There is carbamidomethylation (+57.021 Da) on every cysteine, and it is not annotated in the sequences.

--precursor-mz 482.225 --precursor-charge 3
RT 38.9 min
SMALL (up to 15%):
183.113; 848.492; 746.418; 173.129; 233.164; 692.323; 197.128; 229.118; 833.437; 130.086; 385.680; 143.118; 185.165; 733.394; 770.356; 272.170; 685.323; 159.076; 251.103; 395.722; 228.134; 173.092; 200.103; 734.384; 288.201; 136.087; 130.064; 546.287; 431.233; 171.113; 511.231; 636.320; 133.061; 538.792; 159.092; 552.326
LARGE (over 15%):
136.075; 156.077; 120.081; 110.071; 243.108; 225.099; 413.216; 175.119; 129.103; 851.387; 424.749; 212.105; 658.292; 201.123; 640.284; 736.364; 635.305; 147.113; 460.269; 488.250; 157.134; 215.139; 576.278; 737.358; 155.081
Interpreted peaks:
- 110.071: Imm-H
- 120.081: Imm-F
- 136.075: Imm-Y
- 143.118: int GL-CO
- 156.077: y1
- 171.113: int GL
- 173.129: int LS-CO
- 183.113: int LS-H2O
- 200.103: b2
- 201.123: int LS
- 212.105: int PN
- 225.099: y2-H2O
- 243.108: y2
- 385.680: y7-NH3^2
- 413.216: y4
- 511.231: b5
- 576.278: y5
- 640.284: b6-H2O
- 658.292: b6
- 770.356: y7-NH3
- 851.387: b8-H2O
Peptide: AQSHSFPNYGLSH
Estimated confidence: firm
Lower-ranked matches: nothing close
Modified residues: none
Molecular formula: C64H89N19O20
Calculated monoisotopic mass: 1443.6531 Da
Backbone bonds with an ion: 7 of 12
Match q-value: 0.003
Source protein: Haloacid dehalogenase-like hydrolase domain-containing protein 3 (HDHD3, Q9BSH5)
Specificity: one end was not made by the enzyme

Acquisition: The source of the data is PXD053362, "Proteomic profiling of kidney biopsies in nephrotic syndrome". This sample is of Homo sapiens origin. Experimental condition: material: laser-microdissected kidney biopsy tissue (FFPE); clinical group: idiopathic nephrotic syndrome. Digest: trypsin. Mass spectrometer Orbitrap Exploris 480, fragmentation HCD.